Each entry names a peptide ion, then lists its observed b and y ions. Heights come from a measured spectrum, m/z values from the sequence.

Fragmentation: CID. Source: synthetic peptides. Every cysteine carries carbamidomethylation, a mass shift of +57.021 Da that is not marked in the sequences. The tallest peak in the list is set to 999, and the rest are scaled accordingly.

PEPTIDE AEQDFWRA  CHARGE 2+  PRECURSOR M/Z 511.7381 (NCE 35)
201.087	158	b2
246.156	171	y2
329.146	92	b3
347.669	66	y5^2+
411.698	723	y6^2+
432.235	302	y3
444.173	210	b4
467.214	999	b7^2+
476.220	184	y7^2+
579.304	131	y4
591.241	145	b5
694.331	237	y5
777.320	105	b6
822.389	355	y6

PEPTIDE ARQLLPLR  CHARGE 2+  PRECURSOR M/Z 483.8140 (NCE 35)
175.119	490	y1
228.146	260	b2
288.203	30	y2
291.690	20	b5^2+
340.216	120	b6^2+
356.204	90	b3
370.245	20	y6^2+
385.256	739	y3
396.758	40	b7^2+
448.295	80	y7^2+
469.288	250	b4
498.340	350	y4
582.372	999	b5
611.424	360	y5
679.425	60	b6
739.482	769	y6
792.509	909	b7

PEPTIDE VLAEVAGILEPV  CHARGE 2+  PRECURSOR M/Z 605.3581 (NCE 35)
213.160	34	b2
215.139	819	y2
284.197	22	b3
344.182	146	y3
413.239	112	b4
457.266	415	y4
512.308	292	b5
570.350	157	y5
583.345	629	b6
627.371	213	y6
640.366	79	b7
698.408	337	y7
753.451	730	b8
797.477	45	y8
866.535	303	b9
926.519	22	y9
995.577	999	b10
997.556	168	y10
1092.630	34	b11

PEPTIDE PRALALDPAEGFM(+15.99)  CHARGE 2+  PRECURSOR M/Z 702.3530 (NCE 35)
313.122	50	y2
325.198	10	b3
370.143	70	y3
438.282	50	b4
453.264	20	b9^2+
499.186	50	y4
509.319	60	b5
517.785	10	b10^2+
546.296	70	b11^2+
570.223	190	y5
619.830	140	b12^2+
622.404	250	b6
667.276	719	y6
737.430	999	b7
782.303	150	y7
834.483	20	b8
895.387	30	y8
905.520	140	b9
966.424	40	y9
1034.563	270	b10
1091.584	90	b11
1238.653	140	b12